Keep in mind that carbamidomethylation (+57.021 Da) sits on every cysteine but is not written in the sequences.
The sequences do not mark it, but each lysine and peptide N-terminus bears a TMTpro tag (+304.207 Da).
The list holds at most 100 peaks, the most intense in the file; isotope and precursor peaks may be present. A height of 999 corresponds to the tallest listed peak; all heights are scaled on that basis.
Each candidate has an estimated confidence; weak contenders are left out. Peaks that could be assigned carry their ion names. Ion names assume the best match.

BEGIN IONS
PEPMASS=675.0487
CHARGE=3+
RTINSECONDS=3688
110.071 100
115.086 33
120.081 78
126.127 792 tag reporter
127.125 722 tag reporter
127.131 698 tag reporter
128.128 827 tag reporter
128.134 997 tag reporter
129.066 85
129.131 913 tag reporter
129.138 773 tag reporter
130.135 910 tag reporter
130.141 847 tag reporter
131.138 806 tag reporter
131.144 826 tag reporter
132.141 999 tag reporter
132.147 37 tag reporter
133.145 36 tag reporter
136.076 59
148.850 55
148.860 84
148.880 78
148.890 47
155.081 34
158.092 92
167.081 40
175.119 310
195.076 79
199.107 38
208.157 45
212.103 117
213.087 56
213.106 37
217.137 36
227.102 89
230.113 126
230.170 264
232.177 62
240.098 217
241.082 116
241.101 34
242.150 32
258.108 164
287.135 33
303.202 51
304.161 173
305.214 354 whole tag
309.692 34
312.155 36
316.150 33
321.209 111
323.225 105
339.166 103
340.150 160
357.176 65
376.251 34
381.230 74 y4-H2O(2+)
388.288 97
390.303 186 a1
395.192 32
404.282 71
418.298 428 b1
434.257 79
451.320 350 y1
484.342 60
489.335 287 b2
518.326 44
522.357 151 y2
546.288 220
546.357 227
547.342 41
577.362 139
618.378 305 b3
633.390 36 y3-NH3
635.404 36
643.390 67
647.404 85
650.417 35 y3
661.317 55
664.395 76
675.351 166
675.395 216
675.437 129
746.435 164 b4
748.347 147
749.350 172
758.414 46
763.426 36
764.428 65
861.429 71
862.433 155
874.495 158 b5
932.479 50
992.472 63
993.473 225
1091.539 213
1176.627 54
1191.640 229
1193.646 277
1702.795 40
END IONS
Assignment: LAEQQLQEEQAK
Certainty: 0.99
Alternative assignments: none close
Modifications: only the fixed ones
Monoisotopic mass: 2022.1243 Da
Matched intensity: 64%
Bond coverage: 8 of 11
Source protein: Inner centromere protein (Incenp, Q9WU62)
Residues: 735-746
Organism: Mus musculus

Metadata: Derived from Mus musculus. Experimental condition: material: chondrocytes; extract: total protein (unenriched); fraction: 08. Digestion was done with trypsin. For these measurements the instrument was Orbitrap Fusion Lumos.